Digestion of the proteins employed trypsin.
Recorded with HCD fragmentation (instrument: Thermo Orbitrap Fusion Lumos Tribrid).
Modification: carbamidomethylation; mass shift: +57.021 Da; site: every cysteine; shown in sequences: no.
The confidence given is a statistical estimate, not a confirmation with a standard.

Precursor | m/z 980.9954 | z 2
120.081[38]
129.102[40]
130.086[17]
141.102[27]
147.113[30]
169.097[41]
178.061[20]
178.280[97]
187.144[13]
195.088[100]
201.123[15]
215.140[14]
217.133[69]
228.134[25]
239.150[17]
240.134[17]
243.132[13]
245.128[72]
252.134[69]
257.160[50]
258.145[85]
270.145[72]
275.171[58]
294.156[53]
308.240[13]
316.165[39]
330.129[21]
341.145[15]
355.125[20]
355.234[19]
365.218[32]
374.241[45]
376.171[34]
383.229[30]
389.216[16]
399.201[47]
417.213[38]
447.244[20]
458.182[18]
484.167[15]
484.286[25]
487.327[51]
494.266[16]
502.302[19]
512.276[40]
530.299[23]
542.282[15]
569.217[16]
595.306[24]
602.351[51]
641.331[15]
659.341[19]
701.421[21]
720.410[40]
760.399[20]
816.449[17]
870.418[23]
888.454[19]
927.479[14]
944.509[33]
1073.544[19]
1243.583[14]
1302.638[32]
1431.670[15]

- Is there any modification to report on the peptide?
  Nope.

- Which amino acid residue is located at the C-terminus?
  That is lysine (K).

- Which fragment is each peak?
  - y1, 147.113
- y2, 275.171
- y3, 374.241
- y4, 487.327
- y5, 602.351
- y6, 701.421
- y7, 816.449
- y8, 944.509
- y9, 1073.544
- y11, 1302.638
- b2, 245.128
- b3, 316.165
- b4, 417.213
- b5, 530.299
- b6, 659.341
- b7, 760.399
- b8, 888.454
- y1-H2O, 129.102
- y1-NH3, 130.086
- y2-H2O, 257.160
- y2-NH3, 258.145
- y8-NH3, 927.479
- b4-H2O, 399.201
- b6-H2O, 641.331
- a2, 217.133
- a4, 389.216
- a5, 502.302
- PA-CO internal, 141.102
- PA internal, 169.097
- TL-CO internal, 187.144
- TL internal, 215.140
- VQ internal, 228.134
- LE internal, 243.132
- PAT-H2O internal, 252.134
- PAT internal, 270.145
- DVD internal, 330.129
- PATL internal, 383.229
- imm(F), 120.081

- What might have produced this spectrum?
  * FPATLETQEQDVDLVQK (near certain)

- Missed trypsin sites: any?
  None.

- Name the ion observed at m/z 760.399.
  What appears at m/z 760.399 is b7, namely the first 7 residues (FPATLET), charge 1+.